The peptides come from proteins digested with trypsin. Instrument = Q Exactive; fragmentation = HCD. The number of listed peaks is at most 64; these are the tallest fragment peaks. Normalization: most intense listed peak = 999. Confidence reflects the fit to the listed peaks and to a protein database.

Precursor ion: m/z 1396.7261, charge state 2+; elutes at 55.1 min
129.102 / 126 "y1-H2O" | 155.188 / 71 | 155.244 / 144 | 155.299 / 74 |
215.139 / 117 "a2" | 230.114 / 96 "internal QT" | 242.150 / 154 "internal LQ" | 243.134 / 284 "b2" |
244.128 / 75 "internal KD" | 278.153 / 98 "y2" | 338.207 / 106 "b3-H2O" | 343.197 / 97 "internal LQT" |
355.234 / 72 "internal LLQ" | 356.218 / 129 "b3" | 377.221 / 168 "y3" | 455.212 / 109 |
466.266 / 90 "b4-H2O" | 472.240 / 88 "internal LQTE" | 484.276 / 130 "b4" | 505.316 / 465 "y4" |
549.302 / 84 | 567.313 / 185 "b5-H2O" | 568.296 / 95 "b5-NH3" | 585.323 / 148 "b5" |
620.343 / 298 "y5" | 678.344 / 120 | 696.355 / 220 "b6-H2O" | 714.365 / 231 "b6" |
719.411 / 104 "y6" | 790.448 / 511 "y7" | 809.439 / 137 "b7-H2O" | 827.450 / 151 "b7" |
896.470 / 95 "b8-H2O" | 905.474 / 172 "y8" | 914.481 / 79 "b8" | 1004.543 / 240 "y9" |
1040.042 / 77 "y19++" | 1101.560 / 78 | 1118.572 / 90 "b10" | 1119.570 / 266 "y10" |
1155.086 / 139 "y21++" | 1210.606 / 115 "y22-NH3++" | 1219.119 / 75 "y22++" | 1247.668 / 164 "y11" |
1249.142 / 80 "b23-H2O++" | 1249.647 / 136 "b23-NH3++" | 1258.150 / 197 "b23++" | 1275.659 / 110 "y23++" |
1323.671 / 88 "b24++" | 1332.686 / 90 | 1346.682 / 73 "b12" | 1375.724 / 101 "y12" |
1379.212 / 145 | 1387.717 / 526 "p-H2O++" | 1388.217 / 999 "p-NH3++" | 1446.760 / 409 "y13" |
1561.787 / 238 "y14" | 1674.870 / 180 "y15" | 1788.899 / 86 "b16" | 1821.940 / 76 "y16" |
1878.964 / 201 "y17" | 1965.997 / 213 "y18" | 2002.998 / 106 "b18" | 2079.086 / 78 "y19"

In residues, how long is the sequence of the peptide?
Residues: 25.

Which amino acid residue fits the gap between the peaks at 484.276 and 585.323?
Observed 101.047, residue mass 101.048, matched to threonine (T).

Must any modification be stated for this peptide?
None to report.

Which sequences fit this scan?
ELLQTELSGFLDAQKDVDAVDKVMK, probability 0.99

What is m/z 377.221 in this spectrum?
The peak at m/z 377.221 is assigned to y3, which represents the last 3 residues (VMK), charge 1+.

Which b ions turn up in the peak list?
b2, b3, b4, b5, b6, b7, b8, b10, b12, b16, b18, b23 and b24.

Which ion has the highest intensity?
At m/z 1388.217 the ion is p-NH3++, which denotes the whole peptide after loss of ammonia.

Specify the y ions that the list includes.
y2, y3, y4, y5, y6, y7, y8, y9, y10, y11, y12, y13, y14, y15, y16, y17, y18, y19, y21, y22 and y23.